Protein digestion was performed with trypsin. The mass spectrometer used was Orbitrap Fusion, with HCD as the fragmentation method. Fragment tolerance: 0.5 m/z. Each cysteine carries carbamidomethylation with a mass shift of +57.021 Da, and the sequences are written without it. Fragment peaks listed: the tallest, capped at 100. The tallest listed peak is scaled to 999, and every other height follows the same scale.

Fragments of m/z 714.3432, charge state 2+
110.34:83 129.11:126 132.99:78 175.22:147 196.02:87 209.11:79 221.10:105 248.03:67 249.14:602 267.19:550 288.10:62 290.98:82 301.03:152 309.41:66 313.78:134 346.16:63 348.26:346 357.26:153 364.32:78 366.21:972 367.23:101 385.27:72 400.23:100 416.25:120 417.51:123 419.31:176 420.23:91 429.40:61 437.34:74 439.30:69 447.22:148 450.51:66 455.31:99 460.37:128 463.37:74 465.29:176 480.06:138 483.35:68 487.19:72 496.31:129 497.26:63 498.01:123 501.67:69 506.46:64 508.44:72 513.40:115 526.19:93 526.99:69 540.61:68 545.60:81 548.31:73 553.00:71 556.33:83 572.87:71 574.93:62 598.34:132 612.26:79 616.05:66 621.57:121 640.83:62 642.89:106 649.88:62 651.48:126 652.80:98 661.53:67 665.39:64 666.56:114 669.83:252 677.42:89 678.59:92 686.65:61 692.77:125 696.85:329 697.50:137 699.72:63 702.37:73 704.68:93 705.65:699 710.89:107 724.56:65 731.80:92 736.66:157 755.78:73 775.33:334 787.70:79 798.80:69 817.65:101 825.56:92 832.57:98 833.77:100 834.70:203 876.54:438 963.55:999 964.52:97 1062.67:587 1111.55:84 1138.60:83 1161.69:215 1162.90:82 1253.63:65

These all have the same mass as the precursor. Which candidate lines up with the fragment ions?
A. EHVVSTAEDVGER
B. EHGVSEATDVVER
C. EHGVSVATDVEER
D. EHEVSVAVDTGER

EHVVSTAEDVGER, choice A. Matched b and y ions per candidate: 15 for A, 8 for B, 7 for C and 6 for D.

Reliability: 99%
Labelled peaks:
m/z 963.55: y9
m/z 366.21: b3
m/z 705.65: prec-H2O(2+)
m/z 249.14: b2-H2O
m/z 1062.67: y10
m/z 267.19: b2
m/z 876.54: y8
m/z 348.26: b3-H2O
m/z 775.33: y7
m/z 1161.69: y11
m/z 465.29: b4
m/z 175.22: y1
m/z 460.37: y4
m/z 367.23: b3 M+1
m/z 964.52: y9 M+1
m/z 437.34: a4
m/z 1253.63: b12
m/z 724.56: b7
m/z 649.88: y12(2+)